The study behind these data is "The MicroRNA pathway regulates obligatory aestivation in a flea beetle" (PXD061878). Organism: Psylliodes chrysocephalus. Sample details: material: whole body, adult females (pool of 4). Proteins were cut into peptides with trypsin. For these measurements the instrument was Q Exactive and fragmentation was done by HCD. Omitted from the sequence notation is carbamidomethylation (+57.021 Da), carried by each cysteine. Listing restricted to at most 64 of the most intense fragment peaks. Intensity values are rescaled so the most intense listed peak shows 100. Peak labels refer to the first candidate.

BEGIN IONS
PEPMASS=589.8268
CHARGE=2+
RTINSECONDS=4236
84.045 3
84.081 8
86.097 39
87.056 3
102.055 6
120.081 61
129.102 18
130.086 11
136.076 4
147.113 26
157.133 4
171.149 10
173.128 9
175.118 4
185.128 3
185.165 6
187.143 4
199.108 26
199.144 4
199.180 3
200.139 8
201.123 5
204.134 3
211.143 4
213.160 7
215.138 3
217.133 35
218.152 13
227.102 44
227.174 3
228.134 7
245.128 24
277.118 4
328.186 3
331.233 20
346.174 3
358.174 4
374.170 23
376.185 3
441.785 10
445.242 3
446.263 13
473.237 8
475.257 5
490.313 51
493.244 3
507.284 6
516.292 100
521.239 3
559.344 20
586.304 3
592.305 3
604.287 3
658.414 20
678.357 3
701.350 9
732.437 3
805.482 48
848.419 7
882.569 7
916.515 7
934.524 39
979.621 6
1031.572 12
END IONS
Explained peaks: 147.113 y1+, 218.152 y2+, 331.233 y3+, 446.263 y4+, 559.344 y5+, 658.414 y6+, 805.482 y7+, 934.524 y8+, 1031.572 y9+, 516.292 y9++, 245.128 b2+, 374.170 b3+, 521.239 b4+, 848.419 b7+, 129.102 y1-H2O+, 130.086 y1-NH3+, 200.139 y2-H2O+, 201.123 y2-NH3+, 916.515 y8-H2O+, 507.284 y9-H2O++, 217.133 a2+, 346.174 a3+, 493.244 a4+, 157.133 internal LA-CO, 185.128 internal LA, 185.165 internal VL-CO, 199.108 internal PE-CO, 213.160 internal VL, 227.102 internal PE, 277.118 internal EF, 328.186 internal VLD, 358.174 internal EFV-H2O, 376.185 internal EFV, 473.237 internal PEFV, 475.257 internal FVLD, 701.350 internal PEFVLD, 84.045 Imm-E-H2O, 84.081 Imm-K-NH3, 86.097 Imm-L/I, 102.055 Imm-E, 120.081 Imm-F
Top hit: FPEFVLDLAK - almost certain
Formula: C58H87N11O15
Monoisotopic mass: 1177.6383 Da
Matched intensity: 82%
Cleavages seen: 9 of 9
Source protein: Uncharacterized protein (PSYICH_LOCUS6820, A0A9P0GC37)
Taxon: Psylliodes chrysocephalus
Measured neutral mass: 1177.639 Da
Specificity: one end was not made by the enzyme
Residues whose order the peaks leave open: none